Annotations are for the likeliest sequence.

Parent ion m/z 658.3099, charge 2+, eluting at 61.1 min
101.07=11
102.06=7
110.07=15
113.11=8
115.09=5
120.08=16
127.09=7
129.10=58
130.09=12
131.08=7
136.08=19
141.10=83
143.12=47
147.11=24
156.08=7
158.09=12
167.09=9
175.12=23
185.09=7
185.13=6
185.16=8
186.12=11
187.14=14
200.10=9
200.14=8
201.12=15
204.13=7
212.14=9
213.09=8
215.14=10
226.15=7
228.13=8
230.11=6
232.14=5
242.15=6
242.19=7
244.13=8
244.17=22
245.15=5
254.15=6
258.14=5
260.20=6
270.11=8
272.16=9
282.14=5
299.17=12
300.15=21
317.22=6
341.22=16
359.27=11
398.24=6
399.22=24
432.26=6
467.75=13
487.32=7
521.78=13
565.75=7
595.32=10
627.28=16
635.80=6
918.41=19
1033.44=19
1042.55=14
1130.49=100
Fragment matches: 175.12 y1 +R, 232.14 y2 +G, 432.26 y4 +SI, 595.32 y5 +Y, 918.41 y7 +C[+57.0215]Y, 1033.44 y8 +D, 1130.49 y9 +P, 565.75 y9++, 186.12 b1 +[+57.0215]-K, 158.09 y1-NH3, 258.14 int. SIG, 136.08 immonium Y
Best hit: [+57.0215]-KPDC[+57.0215]YYSIGR
Certainty: 0.85
Other candidates: K[+57.0215]PDC[+57.0215]YYSIGR (0.05)
Formula: C57H86N16O18S | Calculated mass: 1314.6027 Da | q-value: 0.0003 | Source protein: Carboxypeptidase M (CPM, P14384) | Organism: Homo sapiens | Neutral mass: 1314.605 Da | Order taken from the database: C4-Y5, S7-I8

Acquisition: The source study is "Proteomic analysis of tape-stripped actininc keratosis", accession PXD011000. The sample under study is from Homo sapiens. The study evaluates tape stripping of the stratum corneum as a non-invasive way to profile the skin proteome in actinic keratosis. Tape strips from lesional and normal skin of five patients were analysed by label-free LC-MS/MS, each in two technical replicate injections. For digestion, trypsin was used. Instrument = Q Exactive; fragmentation = HCD.